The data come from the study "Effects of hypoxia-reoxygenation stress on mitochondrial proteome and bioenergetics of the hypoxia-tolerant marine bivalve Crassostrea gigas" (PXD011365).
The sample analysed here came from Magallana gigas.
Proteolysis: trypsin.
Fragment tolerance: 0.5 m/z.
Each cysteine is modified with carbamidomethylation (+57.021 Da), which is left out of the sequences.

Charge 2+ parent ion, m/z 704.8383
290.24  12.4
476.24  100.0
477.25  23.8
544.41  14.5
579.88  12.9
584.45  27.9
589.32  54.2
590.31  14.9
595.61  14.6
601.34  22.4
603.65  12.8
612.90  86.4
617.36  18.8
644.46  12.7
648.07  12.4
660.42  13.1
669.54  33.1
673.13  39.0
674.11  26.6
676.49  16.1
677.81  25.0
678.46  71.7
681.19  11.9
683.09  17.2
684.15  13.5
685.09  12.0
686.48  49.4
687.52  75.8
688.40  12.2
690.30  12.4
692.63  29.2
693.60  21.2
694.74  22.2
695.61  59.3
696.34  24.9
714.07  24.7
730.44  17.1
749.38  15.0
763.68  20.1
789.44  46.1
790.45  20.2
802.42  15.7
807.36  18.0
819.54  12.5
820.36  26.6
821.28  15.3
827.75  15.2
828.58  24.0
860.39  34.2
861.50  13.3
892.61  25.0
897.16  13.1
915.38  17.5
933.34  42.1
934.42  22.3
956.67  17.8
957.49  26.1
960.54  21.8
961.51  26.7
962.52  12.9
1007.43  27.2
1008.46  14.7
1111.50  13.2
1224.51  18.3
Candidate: ALGCM[Oxidation]ASLIWDR
Reliability: 99%
Modifications: oxidation on M5 | Precursor error: -1.3 ppm | Matched intensity: 44% | Cleavages seen: 9 of 11 | Order taken from the database: S7-L8, D11-R12
Matched peaks: 476.24 (y3), 612.90 (y10^2), 695.61 (parent-H2O^2), 589.32 (y4), 789.44 (y6), 933.34 (b9), 860.39 (y7), 669.54 (y11^2), 584.45 (y9^2), 1007.43 (y8), 820.36 (b8), 477.25 (y3 M+1), 934.42 (b9 M+1), 790.45 (y6 M+1), 1224.51 (y10), 915.38 (b9-H2O), 802.42 (b8-H2O), 821.28 (b8 M+1), 590.31 (y4 M+1), 1008.46 (y8 M+1), 861.50 (y7 M+1), 290.24 (y2)